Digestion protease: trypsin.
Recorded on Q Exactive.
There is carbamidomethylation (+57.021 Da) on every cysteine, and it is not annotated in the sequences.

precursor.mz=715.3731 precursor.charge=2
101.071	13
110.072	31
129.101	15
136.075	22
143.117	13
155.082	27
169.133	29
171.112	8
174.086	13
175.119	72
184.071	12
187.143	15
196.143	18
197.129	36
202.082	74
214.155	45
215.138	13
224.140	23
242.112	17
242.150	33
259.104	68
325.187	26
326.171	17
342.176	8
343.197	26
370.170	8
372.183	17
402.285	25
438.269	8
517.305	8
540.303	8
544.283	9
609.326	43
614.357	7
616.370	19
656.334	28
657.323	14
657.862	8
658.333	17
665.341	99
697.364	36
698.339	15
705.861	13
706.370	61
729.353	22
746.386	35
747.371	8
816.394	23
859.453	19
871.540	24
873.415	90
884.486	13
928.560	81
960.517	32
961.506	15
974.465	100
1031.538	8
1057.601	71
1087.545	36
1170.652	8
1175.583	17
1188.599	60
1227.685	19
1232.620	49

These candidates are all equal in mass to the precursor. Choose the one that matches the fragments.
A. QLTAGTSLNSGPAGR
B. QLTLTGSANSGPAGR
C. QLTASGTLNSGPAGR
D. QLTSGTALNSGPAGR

It is B, QLTLTGSANSGPAGR. In terms of matched b and y ions, the counts are 7 for A, 12 for B, 7 for C and 7 for D.

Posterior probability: 0.99
Peaks accounted for: a1 = 101.071, y1 = 175.119, a2 = 214.155, b2-H2O = 224.140, internal SGP = 242.112, b2 = 242.150, internal NSG = 259.104, b3-H2O = 325.187, b3-NH3 = 326.171, b3 = 343.197, b4-H2O = 438.269, b5-NH3 = 540.303, y6 = 544.283, b6 = 614.357, y7 = 658.333, precursor-H2O^2 = 706.370, y8 = 729.353, y9 = 816.394, y10 = 873.415, y11 = 974.465, y12 = 1087.545, y13 = 1188.599